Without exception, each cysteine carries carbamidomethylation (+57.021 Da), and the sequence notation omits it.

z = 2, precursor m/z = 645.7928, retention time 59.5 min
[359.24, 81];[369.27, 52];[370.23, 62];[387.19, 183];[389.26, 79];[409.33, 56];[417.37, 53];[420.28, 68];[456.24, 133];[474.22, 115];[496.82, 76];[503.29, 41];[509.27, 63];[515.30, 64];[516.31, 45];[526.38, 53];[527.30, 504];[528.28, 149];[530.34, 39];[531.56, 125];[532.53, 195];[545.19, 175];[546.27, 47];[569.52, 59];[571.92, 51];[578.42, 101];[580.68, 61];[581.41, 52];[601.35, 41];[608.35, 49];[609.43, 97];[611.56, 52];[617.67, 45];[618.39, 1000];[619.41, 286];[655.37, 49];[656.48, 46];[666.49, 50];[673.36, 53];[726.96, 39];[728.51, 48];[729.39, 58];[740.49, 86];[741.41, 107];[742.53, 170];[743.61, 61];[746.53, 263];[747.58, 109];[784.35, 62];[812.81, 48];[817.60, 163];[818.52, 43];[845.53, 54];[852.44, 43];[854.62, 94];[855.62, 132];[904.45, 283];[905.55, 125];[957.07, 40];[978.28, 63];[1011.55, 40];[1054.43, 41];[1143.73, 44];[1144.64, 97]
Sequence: (fo)-DGWSAQPTCIK
How sure: 85%
PTMs: formylation on the N-terminus
Chemical formula: C55H83N15O19S
Monoisotopic mass: 1289.5710 Da
Explained intensity: 61%
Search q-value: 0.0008
Organism: Homo sapiens
Measured neutral mass: 1289.571 Da
Fragment ions: a3 at 359.24; b3-H2O at 369.27; b3 at 387.19; y3 at 420.28; b4-H2O at 456.24; b4 at 474.22; y4-H2O at 503.29; b5-H2O at 527.30; b5-H2O iso1 at 528.28; b5 at 545.19; b5 iso1 at 546.27; y5-NH3 at 601.35; y5 at 618.39; y5 iso1 at 619.41; b6-H2O at 655.37; b6 at 673.36; y6-H2O at 728.51; y6-NH3 at 729.39; y6 at 746.53; y6 iso1 at 747.58; y7 at 817.60; y7 iso1 at 818.52; y8 at 904.45; y8 iso1 at 905.55; b10 at 1144.64

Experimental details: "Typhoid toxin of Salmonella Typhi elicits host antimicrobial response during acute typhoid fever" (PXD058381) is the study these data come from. The sample was taken from Homo sapiens. The protease here was trypsin. Recorded with CID fragmentation (instrument: LTQ Orbitrap Elite). The fragment scans are low resolution (about ±0.5 m/z).